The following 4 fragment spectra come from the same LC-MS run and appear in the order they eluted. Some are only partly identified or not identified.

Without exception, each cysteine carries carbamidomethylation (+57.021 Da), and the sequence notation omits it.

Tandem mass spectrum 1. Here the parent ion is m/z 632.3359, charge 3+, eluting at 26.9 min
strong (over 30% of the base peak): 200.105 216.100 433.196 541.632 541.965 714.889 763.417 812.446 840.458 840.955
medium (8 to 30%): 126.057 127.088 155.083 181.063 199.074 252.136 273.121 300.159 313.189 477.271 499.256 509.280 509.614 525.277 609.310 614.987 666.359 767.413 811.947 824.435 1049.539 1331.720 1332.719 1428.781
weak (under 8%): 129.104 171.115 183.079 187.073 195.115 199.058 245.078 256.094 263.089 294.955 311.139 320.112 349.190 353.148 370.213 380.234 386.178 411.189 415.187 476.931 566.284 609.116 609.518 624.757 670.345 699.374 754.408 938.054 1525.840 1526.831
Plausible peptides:
1. SQGPPPPGKPQGPPPQGGSK (prob. 90%)
Modifications: none | Matched intensity: 66% | Precursor neutral mass: 1893.986 Da
Assignments: 127.088 -> int(GP-CO) | 129.104 -> y1-H2O | 155.083 -> int(GP) | 195.115 -> int(PP) | 199.074 -> b2-NH3 | 216.100 -> b2 | 252.136 -> int(GPP) | 256.094 -> b3-NH3 | 273.121 -> b3 | 349.190 -> int(GPPP) | 353.148 -> b4-NH3 | 380.234 -> int(PPGK) | 525.277 -> y11++ | 541.632 -> y17+++ | 541.965 -> y17+++ isotope | 666.359 -> y14++ | 714.889 -> y15++ | 754.408 -> y16-H2O++ | 763.417 -> y16++ | 767.413 -> y8 | 811.947 -> y17++ | 812.446 -> y17++ isotope | 824.435 -> y9 | 840.458 -> y18++ | 840.955 -> y18++ isotope | 1049.539 -> y11 | 1331.720 -> y14 | 1332.719 -> y14 isotope | 1428.781 -> y15 | 1525.840 -> y16 | 1526.831 -> y16 isotope

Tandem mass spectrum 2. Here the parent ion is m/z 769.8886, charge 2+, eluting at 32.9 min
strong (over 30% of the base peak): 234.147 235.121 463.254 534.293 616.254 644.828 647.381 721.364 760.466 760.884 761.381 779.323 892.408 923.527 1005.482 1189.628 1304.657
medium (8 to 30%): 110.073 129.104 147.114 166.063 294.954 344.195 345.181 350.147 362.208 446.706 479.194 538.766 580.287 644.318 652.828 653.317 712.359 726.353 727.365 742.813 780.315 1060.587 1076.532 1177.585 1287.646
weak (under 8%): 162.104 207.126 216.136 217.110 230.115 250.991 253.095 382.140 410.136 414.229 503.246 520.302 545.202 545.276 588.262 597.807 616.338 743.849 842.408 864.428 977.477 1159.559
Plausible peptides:
1. PHDEHYLLATQSK (prob. 99%)
Modifications: none | Matched intensity: 85% | Organism: Homo sapiens | Precursor neutral mass: 1537.763 Da
Assignments: 110.073 -> imm H | 129.104 -> y1-H2O | 147.114 -> y1 | 207.126 -> a2 | 216.136 -> y2-H2O | 217.110 -> b2-H2O | 230.115 -> int(TQ) | 234.147 -> y2 | 235.121 -> b2 | 253.095 -> int(HD) | 344.195 -> y3-H2O | 345.181 -> y3-NH3 | 350.147 -> b3 | 362.208 -> y3 | 382.140 -> int(HDE) | 446.706 -> b7++ | 463.254 -> y4 | 479.194 -> b4 | 503.246 -> b8++ | 534.293 -> y5 | 538.766 -> b9++ | 545.202 -> int(DEHY) | 580.287 -> b10-H2O++ | 588.262 -> a5 | 616.254 -> b5 | 644.318 -> b11-H2O++ | 647.381 -> y6 | 652.828 -> y11++ | 653.317 -> b11++ | 712.359 -> y12-H2O++ | 721.364 -> y12++ | 760.466 -> y7 | 760.884 -> p-H2O++ | 761.381 -> p-NH3++ | 779.323 -> b6 | 892.408 -> b7 | 923.527 -> y8 | 1005.482 -> b8 | 1060.587 -> y9 | 1076.532 -> b9 | 1159.559 -> b10-H2O | 1177.585 -> b10 | 1189.628 -> y10 | 1287.646 -> y11-NH3 | 1304.657 -> y11

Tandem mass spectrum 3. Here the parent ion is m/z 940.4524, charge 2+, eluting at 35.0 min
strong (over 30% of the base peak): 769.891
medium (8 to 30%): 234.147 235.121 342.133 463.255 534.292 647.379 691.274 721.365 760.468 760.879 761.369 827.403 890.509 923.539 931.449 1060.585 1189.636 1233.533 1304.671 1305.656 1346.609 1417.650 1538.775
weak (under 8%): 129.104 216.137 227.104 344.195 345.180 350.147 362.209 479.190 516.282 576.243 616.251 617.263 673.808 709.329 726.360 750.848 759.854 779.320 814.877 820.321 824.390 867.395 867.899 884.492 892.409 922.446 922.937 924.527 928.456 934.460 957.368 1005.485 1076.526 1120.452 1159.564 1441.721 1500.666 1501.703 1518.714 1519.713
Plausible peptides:
1. PEDPHDEHYLLATQSK (prob. 99%)
Modifications: none | Matched intensity: 86% | Organism: Homo sapiens | Precursor neutral mass: 1878.890 Da
Assignments: 129.104 -> y1-H2O | 216.137 -> y2-H2O | 227.104 -> b2 | 234.147 -> y2 | 235.121 -> int(PH) | 342.133 -> b3 | 344.195 -> y3-H2O | 345.180 -> y3-NH3 | 350.147 -> int(DPH) | 362.209 -> y3 | 463.255 -> y4 | 479.190 -> b8++ | 516.282 -> y5-H2O | 534.292 -> y5 | 576.243 -> b5 | 616.251 -> int(PHDEH) | 617.263 -> b10++ | 647.379 -> y6 | 673.808 -> b11++ | 691.274 -> b6 | 709.329 -> b12++ | 721.365 -> y12++ | 750.848 -> b13-H2O++ | 759.854 -> b13++ | 760.468 -> y7 | 760.879 -> y13-H2O++ | 761.369 -> y13-NH3++ | 769.891 -> y13++ | 779.320 -> int(PHDEHY) | 814.877 -> b14-H2O++ | 820.321 -> b7 | 827.403 -> y14++ | 867.395 -> b15++ | 923.539 -> y8 | 931.449 -> p-H2O++ | 957.368 -> b8 | 1060.585 -> y9 | 1120.452 -> b9 | 1189.636 -> y10 | 1233.533 -> b10 | 1304.671 -> y11 | 1346.609 -> b11 | 1417.650 -> b12 | 1441.721 -> y12 | 1500.666 -> b13-H2O | 1518.714 -> b13 | 1519.713 -> b13 isotope | 1538.775 -> y13

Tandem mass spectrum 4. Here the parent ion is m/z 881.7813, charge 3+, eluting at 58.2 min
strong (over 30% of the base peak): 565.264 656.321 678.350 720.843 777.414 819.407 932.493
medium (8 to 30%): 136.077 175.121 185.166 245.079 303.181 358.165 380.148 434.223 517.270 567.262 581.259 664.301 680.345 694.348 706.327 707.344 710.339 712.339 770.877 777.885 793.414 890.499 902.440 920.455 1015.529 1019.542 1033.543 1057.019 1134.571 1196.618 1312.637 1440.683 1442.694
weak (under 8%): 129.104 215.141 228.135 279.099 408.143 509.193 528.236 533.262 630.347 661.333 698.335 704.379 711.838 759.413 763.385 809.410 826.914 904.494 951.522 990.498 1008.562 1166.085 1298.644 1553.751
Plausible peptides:
1. RRIPIHN[Deamidated]EDITYDELVLMMQR (prob. 70%)
2. RRIPIHNEDITYDELVLMMQR isolated at M+1 (prob. 10%)
3. R[Deamidated]RIPIHNEDITYDELVLMMQR (prob. 10%)
Organism: Homo sapiens | Precursor neutral mass: 2642.322 Da
Assignments for the leading candidate: 136.077 -> imm Y | 175.121 -> y1 | 303.181 -> y2 | 358.165 -> int(EDI) | 380.148 -> int(TYD) | 408.143 -> int(YDE) | 434.223 -> y3 | 509.193 -> int(TYDE) | 565.264 -> y4 | 661.333 -> y5-NH3 | 678.350 -> y5 | 777.414 -> y6 | 890.499 -> y7 | 1019.542 -> y8 | 1134.571 -> y9 | 1166.085 -> y19++

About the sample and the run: The sample was obtained from Homo sapiens. Fragmentation used: HCD.